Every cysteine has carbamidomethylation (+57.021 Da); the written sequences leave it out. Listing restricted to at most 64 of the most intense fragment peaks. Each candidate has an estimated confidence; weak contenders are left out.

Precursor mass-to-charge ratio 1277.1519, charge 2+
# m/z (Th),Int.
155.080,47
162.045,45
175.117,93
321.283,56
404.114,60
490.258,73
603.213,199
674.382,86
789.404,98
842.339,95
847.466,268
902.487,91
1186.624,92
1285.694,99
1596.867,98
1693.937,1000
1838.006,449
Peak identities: no assignments
Sequences that fit: no reliable match
Measured neutral mass: 2552.289 Da

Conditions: Protease for the digest: trypsin. For these measurements the instrument was Q Exactive.